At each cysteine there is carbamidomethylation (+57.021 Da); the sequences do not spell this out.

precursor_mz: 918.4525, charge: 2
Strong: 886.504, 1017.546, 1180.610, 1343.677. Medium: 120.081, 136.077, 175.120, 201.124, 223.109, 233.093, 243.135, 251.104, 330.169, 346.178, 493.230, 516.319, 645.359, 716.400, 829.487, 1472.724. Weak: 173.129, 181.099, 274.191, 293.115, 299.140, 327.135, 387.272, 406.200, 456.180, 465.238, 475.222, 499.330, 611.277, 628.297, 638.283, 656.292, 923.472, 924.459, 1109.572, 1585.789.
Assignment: YSLQ[Deamidated]YYMGLAEELVR
Certainty: 99%
Protein: Pyruvate carboxylase, mitochondrial (PC, P11498); Location: 718-732; Species: Homo sapiens; Observed mass: 1834.890 Da; Order not shown by the fragments: Y1-S2
Ions assigned: 136.077 -> imm. Y | 173.129 -> int. SL-CO | 175.120 -> y1 | 201.124 -> int. SL | 223.109 -> a2 | 233.093 -> b2-H2O | 243.135 -> int. LQ[Deamidated] | 251.104 -> b2 | 274.191 -> y2 | 293.115 -> int. Q[Deamidated]Y | 299.140 -> int. YY-CO | 327.135 -> int. YY | 330.169 -> int. SLQ[Deamidated] | 346.178 -> b3-H2O | 387.272 -> y3 | 406.200 -> int. LQ[Deamidated]Y | 456.180 -> int. Q[Deamidated]YY | 465.238 -> a4 | 475.222 -> b4-H2O | 493.230 -> b4 | 516.319 -> y4 | 638.283 -> b5-H2O | 645.359 -> y5 | 656.292 -> b5 | 716.400 -> y6 | 829.487 -> y7 | 886.504 -> y8 | 1017.546 -> y9 | 1180.610 -> y10 | 1343.677 -> y11 | 1472.724 -> y12 | 1585.789 -> y13

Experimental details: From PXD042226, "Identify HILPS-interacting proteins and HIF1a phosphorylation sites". The sample under study is from Homo sapiens. The study investigates how the hypoxia-induced long non-coding RNA HILPS promotes cell survival under hypoxia. Proteins bound to biotinylated sense HILPS RNA were compared with an antisense RNA control by pull-down and mass spectrometry. In a separate experiment, in vitro kinase reactions of recombinant GST-HIF1a with active PLK1 (T210D) or kinase-dead PLK1 (K82R) were analysed to map HIF1a phosphorylation sites. Experimental condition: material: RNA pull-down eluate; treatment: bait: biotinylated sense HILPS RNA. Proteolytic enzyme: trypsin. Fragmentation: HCD; instrument: Q Exactive.